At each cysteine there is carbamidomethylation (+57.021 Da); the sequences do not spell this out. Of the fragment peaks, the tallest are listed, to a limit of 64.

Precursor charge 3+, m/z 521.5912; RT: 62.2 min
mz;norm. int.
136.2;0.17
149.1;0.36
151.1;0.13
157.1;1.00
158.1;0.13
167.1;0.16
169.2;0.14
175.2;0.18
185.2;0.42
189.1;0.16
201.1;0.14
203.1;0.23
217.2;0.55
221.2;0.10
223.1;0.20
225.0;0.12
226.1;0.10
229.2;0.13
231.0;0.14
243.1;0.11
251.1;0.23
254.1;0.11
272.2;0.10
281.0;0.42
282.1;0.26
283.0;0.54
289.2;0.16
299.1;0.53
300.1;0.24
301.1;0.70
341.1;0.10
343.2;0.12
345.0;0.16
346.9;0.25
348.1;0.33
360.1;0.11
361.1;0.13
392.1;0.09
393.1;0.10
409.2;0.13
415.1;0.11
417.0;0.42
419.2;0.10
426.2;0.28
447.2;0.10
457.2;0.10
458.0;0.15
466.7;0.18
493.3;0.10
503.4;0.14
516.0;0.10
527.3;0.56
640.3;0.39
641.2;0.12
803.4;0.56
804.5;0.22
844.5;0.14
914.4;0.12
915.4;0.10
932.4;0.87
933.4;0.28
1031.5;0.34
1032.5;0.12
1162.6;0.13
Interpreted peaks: y1 +R at 175.2, y2 +N at 289.2, y3 +H at 426.2, y4 +T at 527.3, y5 +I at 640.3, y6 +Y at 803.4, y7 +E at 932.4, y7 2+ at 466.7, y8 +V at 1031.5, y9 +M at 1162.6, b2 +AL at 185.2, b3 +S at 272.2, y3-NH3 at 409.2, y7-H2O at 914.4, b2-H2O at 167.1, b3-H2O at 254.1, a2 or y1-H2O at 157.1, imm Y at 136.2, y5 13C at 641.2, y6 13C at 804.5, y7 13C at 933.4, y8 13C at 1032.5
Peptide matches:
1. ALSEMVEYITHNR [99%]
Elemental formula: C67H107N19O22S
Calculated monoisotopic mass: 1561.7559 Da
Bond coverage: 11 of 12
From protein: Serine/threonine-protein phosphatase 2A 56 kDa regulatory subunit gamma isoform (PPP2R5C, Q13362)
Species: Homo sapiens

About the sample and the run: The sample derives from Homo sapiens. Sample conditions: run type: fraction series; strain: HCCLM3; material: cultured cells; health: hepatocellular carcinoma; medium: DMEM with 10% fetal bovine serum; extract: whole-cell lysate tryptic peptides, high-pH reversed-phase fractionated; fraction: 6. Proteins were digested with trypsin. Instrument: Q Exactive HF, HCD. Fragments were measured at unit resolution, so match them within 0.5 m/z.